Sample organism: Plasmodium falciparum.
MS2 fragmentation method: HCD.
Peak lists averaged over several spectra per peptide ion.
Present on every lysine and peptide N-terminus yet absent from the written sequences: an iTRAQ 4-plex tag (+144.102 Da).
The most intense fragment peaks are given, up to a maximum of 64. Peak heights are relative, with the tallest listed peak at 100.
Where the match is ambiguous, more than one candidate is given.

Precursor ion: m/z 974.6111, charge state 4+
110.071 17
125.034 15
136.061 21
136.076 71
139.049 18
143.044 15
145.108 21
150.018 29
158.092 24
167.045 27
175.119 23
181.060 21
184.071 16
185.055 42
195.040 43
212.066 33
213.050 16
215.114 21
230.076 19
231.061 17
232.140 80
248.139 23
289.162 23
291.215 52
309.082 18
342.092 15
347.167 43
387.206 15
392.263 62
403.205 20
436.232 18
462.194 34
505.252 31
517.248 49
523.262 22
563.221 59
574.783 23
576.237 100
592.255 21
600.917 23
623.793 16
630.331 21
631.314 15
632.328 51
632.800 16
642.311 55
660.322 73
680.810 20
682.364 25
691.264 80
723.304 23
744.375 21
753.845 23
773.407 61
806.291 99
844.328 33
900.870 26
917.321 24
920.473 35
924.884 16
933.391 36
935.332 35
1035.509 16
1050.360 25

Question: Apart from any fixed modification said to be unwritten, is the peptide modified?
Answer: None.

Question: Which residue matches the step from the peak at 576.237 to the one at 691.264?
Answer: The gap comes to 115.027. The residue that fits is aspartate (D), residue mass 115.027.

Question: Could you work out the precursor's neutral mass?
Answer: It is 3894.415 Da, since (m/z − 1.00728) × 4 gives that value.

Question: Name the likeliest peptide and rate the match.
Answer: YQSHLFNNNNEEDDYDDEDDNDDEDDNDDGR (almost certain)

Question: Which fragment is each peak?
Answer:
- y(5), 576.237
- y(7), 806.291
- y(2), 232.140
- y(6), 691.264
- b(4), 660.322
- Imm-Y, 136.076
- b(5), 773.407
- b(4)-H2O, 642.311
- a(4), 632.328
- y(3), 347.167
- b(6), 920.473
- y(8), 935.332
- y(4), 462.194
- b(3)-H2O, 505.252
- y(9), 1050.360
- y(1)-NH3, 158.092
- y(8)-H2O, 917.321
- b(8) 2+, 574.783
- y(1), 175.119
- b(3), 523.262
- y(2)-NH3, 215.114
- tag ion, 145.108
- internal DN, 230.076
- b(2), 436.232
- internal DD, 231.061
- Imm-H, 110.071
- b(5) 2+, 387.206

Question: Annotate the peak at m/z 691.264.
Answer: Identity of m/z 691.264: y(6) - the last 6 residues (DNDDGR), charge 1+.

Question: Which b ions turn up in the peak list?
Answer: b2, b3, b4, b5, b6 and b8.

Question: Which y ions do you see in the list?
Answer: y1, y2, y3, y4, y5, y6, y7, y8 and y9.